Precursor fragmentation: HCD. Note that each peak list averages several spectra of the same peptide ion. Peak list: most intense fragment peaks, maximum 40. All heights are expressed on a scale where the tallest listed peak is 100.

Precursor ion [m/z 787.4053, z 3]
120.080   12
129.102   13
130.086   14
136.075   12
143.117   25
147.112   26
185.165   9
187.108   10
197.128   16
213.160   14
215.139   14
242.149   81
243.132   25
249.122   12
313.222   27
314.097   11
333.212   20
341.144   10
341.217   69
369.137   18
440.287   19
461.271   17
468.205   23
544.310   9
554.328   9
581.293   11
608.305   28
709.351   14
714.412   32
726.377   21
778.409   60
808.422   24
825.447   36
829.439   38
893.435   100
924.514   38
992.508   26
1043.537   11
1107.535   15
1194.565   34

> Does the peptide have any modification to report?
Modified: yes (deamidation on N7 and oxidation on M19).

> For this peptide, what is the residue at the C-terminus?
K = lysine.

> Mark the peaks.
147.11 [y1 +K] | 333.21 [y3 +SV] | 461.27 [y4 +Q] | 608.31 [y5 +M(+15.99)] | 778.41 [y7 +GL] | 893.44 [y8 +D] | 992.51 [y9 +V] | 1107.54 [y10 +D] | 1194.57 [y11 +S] | 242.15 [b3 +VAA] | 341.22 [b4 +V] | 440.29 [b5 +V] | 554.33 [b6 +N] | 726.38 [b8 +N(+0.98)G] | 825.45 [b9 +V] | 924.51 [b10 +V] | 129.10 [y1-H2O] | 130.09 [y1-NH3] | 544.31 [y5-CH4SO] | 714.41 [y7-CH4SO] | 829.44 [y8-CH4SO] | 1043.54 [y10-CH4SO] | 709.35 [b8-NH3] | 808.42 [b9-NH3] | 143.12 [a2] | 313.22 [a4] | 185.17 [internal-VL-CO] | 187.11 [internal-SV] | 213.16 [internal-VL] | 215.14 [internal-LE-CO] | 243.13 [internal-LE]

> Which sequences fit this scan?
VAAVVNN(+0.98)GVVLESDVDGLM(+15.99)QSVK
Certainty: probable, 90%
Competing matches: VAAVVN(+0.98)NGVVLESDVDGLM(+15.99)QSVK (unlikely, 10%)
Positional isomers that this scan does not fully resolve.

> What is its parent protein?
Chaperone SurA (surA, P0ABZ6), residues 28 to 50.

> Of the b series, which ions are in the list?
b3, b4, b5, b6, b8, b9 and b10.

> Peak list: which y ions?
y1, y3, y4, y5, y7, y8, y9, y10 and y11.

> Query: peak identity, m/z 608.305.
m/z 608.305, ion y5, the last 5 residues (MQSVK), charge 1+.